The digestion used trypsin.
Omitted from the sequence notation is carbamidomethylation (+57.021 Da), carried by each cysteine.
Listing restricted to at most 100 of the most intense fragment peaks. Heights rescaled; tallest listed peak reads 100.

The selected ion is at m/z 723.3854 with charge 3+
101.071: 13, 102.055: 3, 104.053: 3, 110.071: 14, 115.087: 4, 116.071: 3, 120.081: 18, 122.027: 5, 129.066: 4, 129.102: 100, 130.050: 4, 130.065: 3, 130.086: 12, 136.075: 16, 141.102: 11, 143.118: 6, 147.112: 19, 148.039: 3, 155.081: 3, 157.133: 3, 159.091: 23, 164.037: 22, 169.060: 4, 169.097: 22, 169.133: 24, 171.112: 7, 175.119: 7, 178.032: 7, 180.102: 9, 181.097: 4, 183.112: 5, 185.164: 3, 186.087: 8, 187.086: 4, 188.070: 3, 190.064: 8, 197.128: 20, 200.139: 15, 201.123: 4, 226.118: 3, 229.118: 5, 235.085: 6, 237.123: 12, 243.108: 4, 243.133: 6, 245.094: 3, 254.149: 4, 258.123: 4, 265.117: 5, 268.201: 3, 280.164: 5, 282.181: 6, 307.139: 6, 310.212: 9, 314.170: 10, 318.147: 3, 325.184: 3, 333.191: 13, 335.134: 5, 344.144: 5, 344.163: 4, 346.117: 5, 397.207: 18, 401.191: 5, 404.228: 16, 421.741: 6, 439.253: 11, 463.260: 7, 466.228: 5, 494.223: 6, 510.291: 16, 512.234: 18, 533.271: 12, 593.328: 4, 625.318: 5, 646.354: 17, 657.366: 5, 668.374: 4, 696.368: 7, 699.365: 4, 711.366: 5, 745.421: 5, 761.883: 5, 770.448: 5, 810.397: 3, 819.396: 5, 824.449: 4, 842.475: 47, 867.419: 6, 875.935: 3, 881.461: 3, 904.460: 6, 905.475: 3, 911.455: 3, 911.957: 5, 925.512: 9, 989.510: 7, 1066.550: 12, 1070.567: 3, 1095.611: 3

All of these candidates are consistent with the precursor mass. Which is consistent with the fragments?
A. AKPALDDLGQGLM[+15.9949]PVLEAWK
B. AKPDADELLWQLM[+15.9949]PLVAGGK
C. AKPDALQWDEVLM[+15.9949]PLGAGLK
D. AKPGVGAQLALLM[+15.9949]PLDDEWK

Result: A, AKPALDDLGQGLM[+15.9949]PVLEAWK. b and y ions that find a matching peak: 13 for A, 2 for B, 2 for C and 3 for D.

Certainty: 99%
Fragment matches: 101.071 (imm. Q), 102.055 (imm. E), 104.053 (imm. M), 129.102 (y1-H2O), 130.086 (y1-NH3), 147.112 (y1), 159.091 (imm. W), 183.112 (b2-NH3), 200.139 (b2), 243.108 (int(GQG)), 280.164 (b3-NH3), 282.181 (int(PAL)), 310.212 (int(PVL)), 314.170 (int(LEA)), 318.147 (int(GLM[+15.9949])), 333.191 (y2), 344.144 (int(LDD)), 344.163 (int(M[+15.9949]PV)), 397.207 (int(PALD)), 404.228 (y3), 421.741 (y7 2+), 439.253 (int(PVLE)), 510.291 (int(PVLEA)), 512.234 (int(PALDD)), 533.271 (y4), 625.318 (int(PALDDL)), 646.354 (y5), 696.368 (int(PVLEAW)), 711.366 (b7), 745.421 (y6), 824.449 (b8), 842.475 (y7), 925.512 (y8-CH4SO), 989.510 (y8), 1066.550 (b11), 1095.611 (y10-CH4SO)